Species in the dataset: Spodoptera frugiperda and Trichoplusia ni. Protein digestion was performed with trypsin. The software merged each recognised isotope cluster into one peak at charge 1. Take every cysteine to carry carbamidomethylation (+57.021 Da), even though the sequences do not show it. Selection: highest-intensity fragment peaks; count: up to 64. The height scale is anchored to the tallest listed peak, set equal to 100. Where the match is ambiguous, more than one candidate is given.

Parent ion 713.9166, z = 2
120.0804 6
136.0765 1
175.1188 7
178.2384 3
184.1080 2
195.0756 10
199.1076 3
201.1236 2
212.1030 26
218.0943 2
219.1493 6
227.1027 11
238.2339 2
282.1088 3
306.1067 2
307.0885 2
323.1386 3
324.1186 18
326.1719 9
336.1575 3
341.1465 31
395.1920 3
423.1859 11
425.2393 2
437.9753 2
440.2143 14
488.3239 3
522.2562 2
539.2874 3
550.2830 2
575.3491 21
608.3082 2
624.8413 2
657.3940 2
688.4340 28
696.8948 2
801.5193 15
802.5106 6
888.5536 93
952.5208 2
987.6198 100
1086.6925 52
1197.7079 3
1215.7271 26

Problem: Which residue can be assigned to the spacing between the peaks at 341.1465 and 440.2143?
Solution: They sit 99.0678 apart, and that matches valine (V) (residue mass 99.0684).

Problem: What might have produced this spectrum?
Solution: NPEVVSLISSLLR
Certainty: 99%

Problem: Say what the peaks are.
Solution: 175.12 y1+, 488.32 y4+, 575.35 y5+, 688.43 y6+, 801.52 y7+, 888.55 y8+, 987.62 y9+, 1086.69 y10+, 1215.73 y11+, 212.10 b2+, 341.15 b3+, 440.21 b4+, 539.29 b5+, 1197.71 y11-H2O+, 195.08 b2-NH3+, 323.14 b3-H2O+, 324.12 b3-NH3+, 423.19 b4-NH3+, 522.26 b5-NH3+, 608.31 b6-H2O+, 184.11 a2+, 199.11 internal-PE-CO, 201.12 internal-SL, 227.10 internal-PE, 326.17 internal-PEV, 425.24 internal-PEVV

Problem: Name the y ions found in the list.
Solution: y1, y4, y5, y6, y7, y8, y9, y10 and y11.

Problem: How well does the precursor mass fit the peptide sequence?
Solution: Error in ppm: -0.3 (calculated m/z 713.9168).